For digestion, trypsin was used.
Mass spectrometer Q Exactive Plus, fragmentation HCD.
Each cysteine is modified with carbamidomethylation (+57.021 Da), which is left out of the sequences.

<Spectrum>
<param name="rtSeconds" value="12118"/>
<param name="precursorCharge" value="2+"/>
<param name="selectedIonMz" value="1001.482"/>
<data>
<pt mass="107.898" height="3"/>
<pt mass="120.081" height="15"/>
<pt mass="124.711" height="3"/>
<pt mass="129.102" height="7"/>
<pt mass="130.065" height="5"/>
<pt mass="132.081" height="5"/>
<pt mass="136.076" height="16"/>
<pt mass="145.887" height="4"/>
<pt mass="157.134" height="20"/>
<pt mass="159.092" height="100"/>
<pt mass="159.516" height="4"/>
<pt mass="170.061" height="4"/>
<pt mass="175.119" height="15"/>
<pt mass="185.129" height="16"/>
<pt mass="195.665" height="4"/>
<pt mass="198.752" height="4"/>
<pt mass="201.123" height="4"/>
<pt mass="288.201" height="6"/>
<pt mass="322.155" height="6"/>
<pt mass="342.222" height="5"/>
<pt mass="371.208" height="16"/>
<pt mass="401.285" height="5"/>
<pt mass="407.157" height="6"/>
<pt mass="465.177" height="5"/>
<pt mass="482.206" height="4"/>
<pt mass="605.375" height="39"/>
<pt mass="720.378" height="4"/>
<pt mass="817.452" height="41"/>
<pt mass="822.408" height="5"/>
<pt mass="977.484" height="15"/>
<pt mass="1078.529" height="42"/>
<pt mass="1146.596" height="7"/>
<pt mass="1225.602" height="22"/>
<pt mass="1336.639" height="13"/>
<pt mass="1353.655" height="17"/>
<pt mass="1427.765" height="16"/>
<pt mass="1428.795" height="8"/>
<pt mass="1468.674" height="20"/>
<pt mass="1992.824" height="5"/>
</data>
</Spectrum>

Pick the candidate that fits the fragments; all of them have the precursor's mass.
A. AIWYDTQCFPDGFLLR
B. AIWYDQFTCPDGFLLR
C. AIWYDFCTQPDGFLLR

B fits best. How many b and y ions match? 9 for A, 12 for B and 9 for C.

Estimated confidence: 0.99
Explained peaks: imm. F = 120.081 | imm. Y = 136.076 | a2 = 157.134 | imm. W = 159.092 | y1 = 175.119 | b2 = 185.129 | y2 = 288.201 | b3 = 371.208 | y3 = 401.285 | internal YDQ = 407.157 | internal WYD = 465.177 | y5 = 605.375 | y7 = 817.452 | y8 = 977.484 | y9 = 1078.529 | y10 = 1225.602 | y11-NH3 = 1336.639 | y11 = 1353.655 | y12 = 1468.674